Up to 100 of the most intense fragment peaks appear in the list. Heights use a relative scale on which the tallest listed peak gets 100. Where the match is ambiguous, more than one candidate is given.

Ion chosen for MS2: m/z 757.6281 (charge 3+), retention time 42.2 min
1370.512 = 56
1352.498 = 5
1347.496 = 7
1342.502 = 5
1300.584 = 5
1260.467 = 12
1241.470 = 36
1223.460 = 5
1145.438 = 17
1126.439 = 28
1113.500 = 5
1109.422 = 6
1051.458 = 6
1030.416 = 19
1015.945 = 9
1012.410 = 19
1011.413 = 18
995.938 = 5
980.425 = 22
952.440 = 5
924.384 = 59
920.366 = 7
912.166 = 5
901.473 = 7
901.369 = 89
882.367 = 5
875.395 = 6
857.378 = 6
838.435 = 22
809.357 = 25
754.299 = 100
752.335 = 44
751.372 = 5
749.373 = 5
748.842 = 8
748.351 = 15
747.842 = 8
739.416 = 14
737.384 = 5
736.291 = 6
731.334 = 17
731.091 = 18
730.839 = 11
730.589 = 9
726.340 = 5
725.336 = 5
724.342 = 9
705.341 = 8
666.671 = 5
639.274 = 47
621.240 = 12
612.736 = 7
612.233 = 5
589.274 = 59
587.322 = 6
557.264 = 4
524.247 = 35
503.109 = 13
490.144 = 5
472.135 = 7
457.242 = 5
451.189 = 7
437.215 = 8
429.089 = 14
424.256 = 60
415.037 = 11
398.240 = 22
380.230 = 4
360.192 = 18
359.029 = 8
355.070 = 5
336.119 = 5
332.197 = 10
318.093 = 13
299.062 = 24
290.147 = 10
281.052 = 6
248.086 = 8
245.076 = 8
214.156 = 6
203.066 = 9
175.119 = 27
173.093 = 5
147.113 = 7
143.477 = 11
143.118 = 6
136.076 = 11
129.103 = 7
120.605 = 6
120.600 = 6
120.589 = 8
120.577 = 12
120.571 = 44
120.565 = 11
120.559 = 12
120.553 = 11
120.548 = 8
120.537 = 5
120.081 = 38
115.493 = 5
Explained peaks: y1 +R = 175.119; y2 +D = 290.147; y3 +F = 437.215; y4 +S = 524.247; y5 +D = 639.274; y6 +D = 754.299; y7 +F = 901.369; y7^2 = 451.189; y8 +E = 1030.416; y9 +D = 1145.438; y10 +D = 1260.467; y11 +S = 1347.496; b5 = 589.274; b6 +Y = 752.335; b7 +G = 809.357; b8 +D = 924.384; b9 +S = 1011.413; b10 +D = 1126.439; b11 +D = 1241.470; b11^2 = 621.240; b12 +E = 1370.512; y6-H2O = 736.291; y8-H2O = 1012.410; b10-NH3 = 1109.422; b11-H2O = 1223.460; b11-H2O^2 = 612.233; b12-H2O = 1352.498; a6 = 724.342; internal-DS = 203.066; internal-DE = 245.076; internal-DSD = 318.093; internal-YGD = 336.119; imm. F = 120.081; imm. Y = 136.076
Putative peptide: [+26.0157]-RYGGEYGDSDDEFDDSFDR
Posterior probability: 50%
Other contenders: none close
Observed mass: 2269.862 Da

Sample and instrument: The sample was sourced from Caenorhabditis elegans. The sample: treatment: BS3 cross-linking; dose: 0.5 mM BS3; extract: in-gel trypsin digest of cross-linked bands. Cleaved with trypsin. Instrument for these spectra: Orbitrap Ascend.